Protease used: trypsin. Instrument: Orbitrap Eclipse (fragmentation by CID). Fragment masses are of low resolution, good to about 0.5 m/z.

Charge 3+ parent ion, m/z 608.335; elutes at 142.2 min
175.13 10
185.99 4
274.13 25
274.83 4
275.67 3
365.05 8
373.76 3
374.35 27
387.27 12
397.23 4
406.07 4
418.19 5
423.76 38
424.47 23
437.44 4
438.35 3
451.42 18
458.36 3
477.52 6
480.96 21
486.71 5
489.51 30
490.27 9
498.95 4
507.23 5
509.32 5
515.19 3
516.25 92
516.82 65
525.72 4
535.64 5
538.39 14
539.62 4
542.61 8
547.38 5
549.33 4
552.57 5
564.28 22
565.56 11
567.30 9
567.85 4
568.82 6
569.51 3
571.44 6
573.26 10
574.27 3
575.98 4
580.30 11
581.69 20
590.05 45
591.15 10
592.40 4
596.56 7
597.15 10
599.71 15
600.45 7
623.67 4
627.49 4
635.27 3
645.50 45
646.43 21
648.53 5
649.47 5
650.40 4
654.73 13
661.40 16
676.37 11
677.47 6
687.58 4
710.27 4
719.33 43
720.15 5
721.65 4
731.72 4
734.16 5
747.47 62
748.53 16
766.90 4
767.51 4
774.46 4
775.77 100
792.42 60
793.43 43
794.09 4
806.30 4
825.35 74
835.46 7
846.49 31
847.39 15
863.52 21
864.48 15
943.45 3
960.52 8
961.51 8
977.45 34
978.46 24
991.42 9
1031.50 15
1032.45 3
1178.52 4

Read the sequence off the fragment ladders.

In neutral form, the 3+ precursor at m/z 608.335 has a mass of 1821.983 Da.

y ladder, read from the C-terminal end, beginning with water plus a proton (19.018):
y1 175.13: +156.11 = R
y2 274.13: +99.00 = V
y3 387.27: +113.14 = L/I
y5 645.50: +258.23 = maybe E + E
y6 792.42: +146.92 = F
y7 863.52: +71.10 = A
y8 977.45: +113.93 = N
What remains between the final y ion and the whole peptide (MH+)? 845.54 = a gap (residues unknown)

In the b series, reading runs from the N-terminus and begins at a proton (1.007):
b1 418.19: +417.18 = L/I with the terminal +304.21
b2 547.38: +129.19 = E
b3 676.37: +128.99 = E
b4 747.47: +71.10 = A
b5 846.49: +99.02 = V
b6 960.52: +114.03 = N
b7 1031.50: +70.98 = A
b8 1178.52: +147.02 = F

These singly charged ions give only part of the sequence: [TMTpro]-LEEAVNAF[gap 258.23]LVR. Any L could be I.

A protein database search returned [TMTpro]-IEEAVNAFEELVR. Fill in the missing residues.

EE accounts for the 258.23 gap (calc. 258.085).
Calculated mass 1821.980 Da; observed 1821.983 Da.

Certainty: 0.99
Matched peaks: 175.13 [y1], 274.13 [y2], 374.35 [b4^2+], 387.27 [y3], 418.19 [b1], 480.96 [b6^2+], 489.51 [y8^2+], 516.25 [y4 or b7^2+], 547.38 [b2], 590.05 [b8^2+], 645.50 [y5], 646.43 [y5 isotope], 654.73 [b9^2+], 676.37 [b3], 677.47 [b3 isotope], 719.33 [b10^2+], 747.47 [b4], 748.53 [b4 isotope], 775.77 [b11^2+], 792.42 [y6], 825.35 [b12^2+], 846.49 [b5], 847.39 [b5 isotope], 863.52 [y7], 864.48 [y7 isotope], 960.52 [b6], 977.45 [y8], 978.46 [y8 isotope], 1031.50 [b7], 1032.45 [b7 isotope], 1178.52 [b8]